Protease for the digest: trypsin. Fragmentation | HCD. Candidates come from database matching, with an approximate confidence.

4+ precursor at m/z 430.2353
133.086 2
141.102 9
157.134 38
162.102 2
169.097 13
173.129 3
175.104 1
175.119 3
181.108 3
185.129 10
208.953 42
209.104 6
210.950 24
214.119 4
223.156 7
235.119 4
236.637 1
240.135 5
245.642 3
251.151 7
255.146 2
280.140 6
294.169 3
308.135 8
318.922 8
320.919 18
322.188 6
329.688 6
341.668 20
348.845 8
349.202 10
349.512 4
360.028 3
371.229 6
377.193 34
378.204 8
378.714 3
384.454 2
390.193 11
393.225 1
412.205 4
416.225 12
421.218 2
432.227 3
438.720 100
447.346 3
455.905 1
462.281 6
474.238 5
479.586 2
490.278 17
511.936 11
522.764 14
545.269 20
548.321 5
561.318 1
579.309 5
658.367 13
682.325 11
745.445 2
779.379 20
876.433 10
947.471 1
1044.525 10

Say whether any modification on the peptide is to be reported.
None.

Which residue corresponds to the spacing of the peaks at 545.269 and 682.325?
Peak-to-peak difference 137.056; matches histidine (H), residue mass 137.059.

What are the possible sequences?
ALPAAHIPAPPHEGSPR
Match probability: 0.99

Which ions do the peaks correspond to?
141.102 (int(PA-28)); 157.134 (a2); 169.097 (int(PA)); 175.119 (y1); 181.108 (int(AH-28)); 185.129 (b2); 209.104 (int(AH)); 223.156 (int(HI-28)); 235.119 (int(PH)); 240.135 (int(PAA)); 251.151 (int(HI)); 255.146 (y2-17); 280.140 (int(AAH)); 322.188 (int(AHI)); 341.668 (y6^2); 348.845 (y10^3); 377.193 (int(PAAH)); 390.193 (y7^2); 393.225 (int(AAHI)); 416.225 (y4); 432.227 (y12^3); 438.720 (y8^2); 455.905 (y13^3); 474.238 (y9^2); 479.586 (y14^3); 490.278 (int(PAAHI)); 511.936 (y15^3); 522.764 (y10^2); 545.269 (y5); 561.318 (b6); 579.309 (y11^2); 682.325 (y6); 779.379 (y7); 876.433 (y8); 947.471 (y9); 1044.525 (y10)

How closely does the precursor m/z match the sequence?
Calculated m/z: 430.2338; error: +3.5 ppm.